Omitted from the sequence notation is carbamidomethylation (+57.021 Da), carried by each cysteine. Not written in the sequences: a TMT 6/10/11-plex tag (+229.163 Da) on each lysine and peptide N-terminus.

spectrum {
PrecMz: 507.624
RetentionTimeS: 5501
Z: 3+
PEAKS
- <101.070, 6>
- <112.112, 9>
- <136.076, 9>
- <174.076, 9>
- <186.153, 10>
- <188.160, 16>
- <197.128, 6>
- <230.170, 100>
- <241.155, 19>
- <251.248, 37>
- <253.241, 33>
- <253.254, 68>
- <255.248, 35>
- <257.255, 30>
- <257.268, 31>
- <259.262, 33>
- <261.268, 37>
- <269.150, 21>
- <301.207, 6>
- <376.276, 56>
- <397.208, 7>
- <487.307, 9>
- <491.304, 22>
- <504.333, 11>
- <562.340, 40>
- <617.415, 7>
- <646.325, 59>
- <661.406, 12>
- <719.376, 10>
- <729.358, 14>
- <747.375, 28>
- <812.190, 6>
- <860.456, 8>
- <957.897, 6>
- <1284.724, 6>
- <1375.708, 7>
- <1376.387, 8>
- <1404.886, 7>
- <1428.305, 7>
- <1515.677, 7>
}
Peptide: ATEDTIVADK
Estimated probability: 99%
Not ruled out: none
Calculated monoisotopic mass: 1519.8499 Da
Explained intensity: 42%
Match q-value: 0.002
Precursor neutral mass: 1519.850 Da
Residues the ladder does not order: T2-D4
Peak annotations:
| m/z | ion |
|---|---|
| 230.170 | tag ion |
| 646.325 | b4 |
| 376.276 | y1 |
| 562.340 | y3 |
| 747.375 | b5 |
| 491.304 | y2 |
| 729.358 | b5-H2O |
| 661.406 | y4 |
| 719.376 | a5 |
| 860.456 | b6 |
| 301.207 | b1 |

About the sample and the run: The sample under study is from Mytilus galloprovincialis. The sample: material: oocytes; multiplexed conditions: seawater control, DMSO 1.5 M, ethylene glycol 1.5 M, each cryoprotectant with flash freezing or monitored slow freezing; fraction: 2. Digestion protease: trypsin. Instrument = LTQ Orbitrap Elite.